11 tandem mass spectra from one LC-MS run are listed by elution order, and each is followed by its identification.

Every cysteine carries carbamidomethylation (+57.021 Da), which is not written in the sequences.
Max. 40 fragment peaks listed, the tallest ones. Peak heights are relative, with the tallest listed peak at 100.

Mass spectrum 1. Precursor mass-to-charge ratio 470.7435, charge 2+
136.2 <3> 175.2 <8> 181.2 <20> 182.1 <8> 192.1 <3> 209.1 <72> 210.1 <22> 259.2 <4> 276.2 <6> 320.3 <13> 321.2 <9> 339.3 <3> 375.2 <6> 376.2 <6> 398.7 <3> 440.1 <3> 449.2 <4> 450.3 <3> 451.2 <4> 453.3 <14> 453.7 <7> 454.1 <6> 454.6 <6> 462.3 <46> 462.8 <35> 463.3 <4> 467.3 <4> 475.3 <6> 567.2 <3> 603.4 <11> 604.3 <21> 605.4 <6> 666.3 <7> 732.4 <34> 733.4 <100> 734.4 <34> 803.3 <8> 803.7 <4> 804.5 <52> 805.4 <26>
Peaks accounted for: 209.1 is b2, 732.4 is y6, 181.2 is a2, 320.3 is b3-H2O, 603.4 is y5, 175.2 is y1, 276.2 is y2, 375.2 is y3, 259.2 is y2-NH3, 449.2 is b4-H2O, 467.3 is b4, 192.1 is b2-NH3
Match: HAEEVVTR (confidence 0.99)
Theoretical neutral mass: 939.4774 Da; Order not fixed by the main ion series: H1-A2

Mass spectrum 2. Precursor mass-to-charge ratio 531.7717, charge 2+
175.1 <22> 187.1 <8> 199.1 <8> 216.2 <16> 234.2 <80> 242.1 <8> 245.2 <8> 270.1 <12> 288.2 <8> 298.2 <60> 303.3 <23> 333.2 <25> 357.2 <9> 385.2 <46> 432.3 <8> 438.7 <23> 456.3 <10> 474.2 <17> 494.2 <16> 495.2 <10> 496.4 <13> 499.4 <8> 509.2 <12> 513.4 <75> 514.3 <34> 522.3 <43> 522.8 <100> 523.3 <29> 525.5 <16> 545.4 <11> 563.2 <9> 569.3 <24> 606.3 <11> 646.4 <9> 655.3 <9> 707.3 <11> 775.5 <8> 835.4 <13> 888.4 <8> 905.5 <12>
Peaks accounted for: 522.8 is precursor-H2O++, 303.3 is y2, 438.7 is y7++, 175.1 is y1, 474.2 is y8++, 270.1 is b3-H2O, 545.4 is y4, 646.4 is y5, 775.5 is y6, 187.1 is b2, 288.2 is b3, 888.4 is b8, 432.3 is y3
Match: DATETLEKR (confidence 0.99)
Theoretical neutral mass: 1061.5353 Da; Order not fixed by the main ion series: none

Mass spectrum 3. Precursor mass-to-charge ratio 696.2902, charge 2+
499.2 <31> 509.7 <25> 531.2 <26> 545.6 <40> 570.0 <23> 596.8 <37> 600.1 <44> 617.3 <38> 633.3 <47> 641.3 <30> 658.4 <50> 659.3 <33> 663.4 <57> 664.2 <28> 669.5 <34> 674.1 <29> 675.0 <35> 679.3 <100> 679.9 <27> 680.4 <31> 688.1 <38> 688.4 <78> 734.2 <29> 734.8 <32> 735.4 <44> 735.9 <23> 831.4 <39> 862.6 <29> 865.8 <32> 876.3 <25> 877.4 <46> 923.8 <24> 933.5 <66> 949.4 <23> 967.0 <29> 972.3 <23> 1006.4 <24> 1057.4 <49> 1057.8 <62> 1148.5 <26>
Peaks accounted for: 663.4 is y5, 658.4 is b7, 734.2 is y6, 664.2 is y5 isotope, 876.3 is y8
Match: EGEAEAAAEEEEK (confidence 0.90)
Theoretical neutral mass: 1390.5736 Da; Order not fixed by the main ion series: E1-E5, E9-K13

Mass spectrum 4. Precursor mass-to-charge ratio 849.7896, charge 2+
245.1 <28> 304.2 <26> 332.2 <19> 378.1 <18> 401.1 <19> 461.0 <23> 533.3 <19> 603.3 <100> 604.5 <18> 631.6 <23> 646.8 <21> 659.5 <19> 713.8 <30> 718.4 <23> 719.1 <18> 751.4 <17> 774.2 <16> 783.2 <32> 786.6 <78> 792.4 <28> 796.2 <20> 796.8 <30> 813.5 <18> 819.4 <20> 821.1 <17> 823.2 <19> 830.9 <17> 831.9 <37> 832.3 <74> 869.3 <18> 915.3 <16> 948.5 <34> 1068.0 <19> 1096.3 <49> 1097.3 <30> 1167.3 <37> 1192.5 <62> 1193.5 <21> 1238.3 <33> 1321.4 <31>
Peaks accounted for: 603.3 is b6, 1192.5 is b11, 1096.3 is y9, 1167.3 is y10, 948.5 is b9, 1238.3 is y11, 1321.4 is b12, 1097.3 is y9 isotope, 245.1 is y2-H2O, 304.2 is a3, 461.0 is b4, 718.4 is b7, 1193.5 is b11 isotope, 332.2 is b3, 378.1 is y3, 751.4 is y6
Match: M[+15.9949]ALEAADDDDEEDED (confidence 0.99)
Theoretical neutral mass: 1697.5734 Da; Order not fixed by the main ion series: M1-L3, D10-E11, D13-D15

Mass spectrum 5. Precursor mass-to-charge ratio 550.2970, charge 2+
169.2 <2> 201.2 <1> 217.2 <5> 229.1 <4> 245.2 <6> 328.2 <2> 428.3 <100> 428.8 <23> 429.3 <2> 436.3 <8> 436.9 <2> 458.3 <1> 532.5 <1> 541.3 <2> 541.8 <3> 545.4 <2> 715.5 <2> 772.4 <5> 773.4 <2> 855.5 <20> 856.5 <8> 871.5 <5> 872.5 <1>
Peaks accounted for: 428.3 is y9++, 855.5 is y9, 856.5 is y9 isotope, 245.2 is b2, 217.2 is a2, 545.4 is y5, 458.3 is y4
Match: IMPGGVSSPVR (confidence 0.90)
Theoretical neutral mass: 1098.5856 Da; Order not fixed by the main ion series: I1-M2, P3-V6, S8-R11

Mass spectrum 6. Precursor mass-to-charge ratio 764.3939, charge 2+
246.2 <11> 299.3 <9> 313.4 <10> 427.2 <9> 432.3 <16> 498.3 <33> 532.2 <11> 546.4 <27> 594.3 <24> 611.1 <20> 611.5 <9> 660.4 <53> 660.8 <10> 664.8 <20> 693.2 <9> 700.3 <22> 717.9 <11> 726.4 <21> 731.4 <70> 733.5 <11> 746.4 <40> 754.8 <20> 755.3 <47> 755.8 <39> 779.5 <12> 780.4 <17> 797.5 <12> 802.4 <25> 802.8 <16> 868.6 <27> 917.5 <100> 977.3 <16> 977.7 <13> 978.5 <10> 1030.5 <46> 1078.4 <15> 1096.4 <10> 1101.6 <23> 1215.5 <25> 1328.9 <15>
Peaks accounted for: 917.5 is y9, 731.4 is y7, 660.4 is y6, 755.3 is precursor-H2O++, 1030.5 is y10, 498.3 is b5, 546.4 is y5, 868.6 is b9, 802.4 is y8, 1215.5 is y12, 594.3 is b6-NH3, 1101.6 is y11, 726.4 is b7, 664.8 is y13++, 780.4 is b8-NH3, 432.3 is y4, 797.5 is b8, 779.5 is b8-H2O, 246.2 is y2, 1096.4 is b11, 313.4 is b3, 427.2 is b4, 611.5 is b6
Match: AQLNALDAANNSVAR (confidence 0.99)
Theoretical neutral mass: 1526.7801 Da; Order not fixed by the main ion series: A1-Q2, S12-V13, A14-R15

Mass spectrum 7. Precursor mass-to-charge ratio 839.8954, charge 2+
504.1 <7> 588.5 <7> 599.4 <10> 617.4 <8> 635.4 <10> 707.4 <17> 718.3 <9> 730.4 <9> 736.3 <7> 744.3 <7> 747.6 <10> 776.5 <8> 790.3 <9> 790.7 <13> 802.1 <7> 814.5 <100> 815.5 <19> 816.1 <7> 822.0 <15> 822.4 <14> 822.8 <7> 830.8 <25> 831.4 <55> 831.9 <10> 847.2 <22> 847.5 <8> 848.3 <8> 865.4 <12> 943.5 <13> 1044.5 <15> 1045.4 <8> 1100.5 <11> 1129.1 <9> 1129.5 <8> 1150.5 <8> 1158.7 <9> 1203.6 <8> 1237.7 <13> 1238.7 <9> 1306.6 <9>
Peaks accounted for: 814.5 is y8, 831.4 is precursor-H2O++, 815.5 is y8 isotope, 1044.5 is y10, 943.5 is y9, 865.4 is b8, 635.4 is b6, 1306.6 is b13, 718.3 is b7-H2O, 847.5 is b8-H2O, 1045.4 is y10 isotope, 617.4 is b6-H2O, 504.1 is b5-H2O, 588.5 is y6, 736.3 is b7
Match: GAYTELTEPEGASTPR (confidence 0.90)
Theoretical neutral mass: 1677.7846 Da; Order not fixed by the main ion series: G1-L6, P9-E10, G11-S13, T14-R16

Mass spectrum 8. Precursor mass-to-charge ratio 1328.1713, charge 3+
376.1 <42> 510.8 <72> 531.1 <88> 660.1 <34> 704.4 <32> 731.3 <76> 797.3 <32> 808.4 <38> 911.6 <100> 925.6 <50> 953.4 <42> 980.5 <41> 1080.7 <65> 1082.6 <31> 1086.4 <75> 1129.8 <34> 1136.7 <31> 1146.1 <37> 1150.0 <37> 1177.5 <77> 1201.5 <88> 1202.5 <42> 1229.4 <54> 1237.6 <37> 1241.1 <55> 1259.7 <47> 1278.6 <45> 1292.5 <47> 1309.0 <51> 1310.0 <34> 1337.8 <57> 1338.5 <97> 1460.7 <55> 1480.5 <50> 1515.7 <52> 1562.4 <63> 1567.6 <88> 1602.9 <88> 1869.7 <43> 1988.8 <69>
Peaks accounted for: 911.6 is b16++, 531.1 is y5, 1567.6 is y14, 1177.5 is y11, 731.3 is y7, 1562.4 is b13, 1460.7 is b26++, 1278.6 is y12, 1869.7 is y18
Match: SSLVNDHVCDCCDGSDEYSSGAECTNTCAAEGEVAR (confidence 0.90)
Theoretical neutral mass: 3981.5088 Da; Order not fixed by the main ion series: S1-D13, G14-D16, E17-Y18, S19-A22, E23-C24, T27-A29, A30-E31, G32-R36

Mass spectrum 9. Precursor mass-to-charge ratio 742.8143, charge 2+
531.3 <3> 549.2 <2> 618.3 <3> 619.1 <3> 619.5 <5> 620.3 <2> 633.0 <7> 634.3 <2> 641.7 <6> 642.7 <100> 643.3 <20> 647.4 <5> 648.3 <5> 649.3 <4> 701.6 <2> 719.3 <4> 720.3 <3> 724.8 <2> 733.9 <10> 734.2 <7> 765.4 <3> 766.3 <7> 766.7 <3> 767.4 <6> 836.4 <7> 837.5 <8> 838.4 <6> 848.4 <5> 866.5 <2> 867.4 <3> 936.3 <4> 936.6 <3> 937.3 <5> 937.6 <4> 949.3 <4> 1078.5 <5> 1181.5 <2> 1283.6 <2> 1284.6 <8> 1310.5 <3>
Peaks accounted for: 733.9 is precursor-H2O++, 1078.5 is y9, 848.4 is y7, 949.3 is y8, 619.1 is b5-H2O, 1310.5 is b11
Match: GYWETSEDNLDR (confidence 0.90)
Theoretical neutral mass: 1483.6216 Da; Order not fixed by the main ion series: G1-W3, S6-D11

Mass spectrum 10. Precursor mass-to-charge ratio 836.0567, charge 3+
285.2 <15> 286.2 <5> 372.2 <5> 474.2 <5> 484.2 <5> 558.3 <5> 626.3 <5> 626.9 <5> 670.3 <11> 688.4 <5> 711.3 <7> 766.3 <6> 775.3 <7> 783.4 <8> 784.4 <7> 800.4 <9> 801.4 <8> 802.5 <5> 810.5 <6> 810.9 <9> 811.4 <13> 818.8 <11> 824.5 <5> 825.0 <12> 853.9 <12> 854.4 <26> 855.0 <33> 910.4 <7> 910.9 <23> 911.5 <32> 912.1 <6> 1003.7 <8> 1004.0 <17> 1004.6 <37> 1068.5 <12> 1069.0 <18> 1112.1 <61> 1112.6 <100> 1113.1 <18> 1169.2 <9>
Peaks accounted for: 285.2 is b3, 853.9 is y15++, 670.3 is b6-NH3 or b13-H2O++, 800.4 is b7, 783.4 is b7-NH3, 1003.7 is y17++, 910.4 is y16++, 810.5 is y14++, 484.2 is b5-NH3, 372.2 is b4
Match: NGLSEWISAQGLTQFHCAETEK (confidence 0.90)
Theoretical neutral mass: 2505.1594 Da; Order not fixed by the main ion series: N1-L3, A9-K22

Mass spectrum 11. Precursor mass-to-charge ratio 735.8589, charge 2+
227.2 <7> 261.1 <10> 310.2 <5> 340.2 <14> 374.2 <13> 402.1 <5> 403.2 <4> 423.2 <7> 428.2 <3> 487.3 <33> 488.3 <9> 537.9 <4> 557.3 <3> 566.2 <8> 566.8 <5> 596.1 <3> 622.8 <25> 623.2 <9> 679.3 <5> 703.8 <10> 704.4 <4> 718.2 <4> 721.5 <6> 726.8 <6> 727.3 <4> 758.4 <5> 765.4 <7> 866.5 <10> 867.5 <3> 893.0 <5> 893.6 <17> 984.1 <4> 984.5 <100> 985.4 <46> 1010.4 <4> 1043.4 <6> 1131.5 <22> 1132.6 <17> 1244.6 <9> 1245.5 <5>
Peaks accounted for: 984.5 is y8, 985.4 is y8 isotope, 487.3 is b4, 622.8 is y10++, 1131.5 is y9, 1132.6 is y9 isotope, 340.2 is b3, 488.3 is b4 isotope, 1244.6 is y10, 227.2 is b2, 1245.5 is y10 isotope, 310.2 is y2, 758.4 is y6, 679.3 is y11++, 557.3 is y9-H2O++
Match: LLLM[+15.9949]PEGFDEYK (confidence 0.99)
Theoretical neutral mass: 1469.7112 Da; Order not fixed by the main ion series: P5-E6, G7-E10, Y11-K12

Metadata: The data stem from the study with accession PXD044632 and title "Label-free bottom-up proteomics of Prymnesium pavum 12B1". The sample derives from Prymnesium parvum. The digesting enzyme was trypsin. Which instrument and fragmentation? Orbitrap Fusion and CID. MS2 resolution: low (0.5 m/z tolerance).